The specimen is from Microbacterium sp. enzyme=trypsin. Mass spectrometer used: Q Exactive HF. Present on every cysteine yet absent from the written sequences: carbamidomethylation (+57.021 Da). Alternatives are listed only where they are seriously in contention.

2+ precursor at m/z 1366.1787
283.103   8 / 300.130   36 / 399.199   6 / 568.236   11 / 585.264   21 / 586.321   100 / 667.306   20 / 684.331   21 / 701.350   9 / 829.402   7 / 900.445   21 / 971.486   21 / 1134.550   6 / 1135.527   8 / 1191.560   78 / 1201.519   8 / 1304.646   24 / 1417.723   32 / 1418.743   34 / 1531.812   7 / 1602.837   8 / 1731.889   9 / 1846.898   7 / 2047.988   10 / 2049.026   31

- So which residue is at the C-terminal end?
  It is lysine (K).

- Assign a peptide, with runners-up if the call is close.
  NGQVDAVTTDEAILIGYAAQDPDNLK (very high, 99%)

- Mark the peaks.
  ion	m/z
b3-17	283.103
b3	300.130
b4	399.199
b6-17	568.236
b6	585.264
y5	586.321
b7-17	667.306
b7	684.331
y6	701.350
y7	829.402
y8	900.445
y9	971.486
y10	1134.550
y11	1191.560
b12	1201.519
y12	1304.646
y13	1417.723
y19	2047.988

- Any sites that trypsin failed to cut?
  There are none.

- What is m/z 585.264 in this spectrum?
  The m/z 585.264 peak is b6, meaning the first 6 residues (NGQVDA), charge 1+.

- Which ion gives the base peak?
  Ion y5 is the peak at m/z 586.321: the last 5 residues (PDNLK), charge 1+.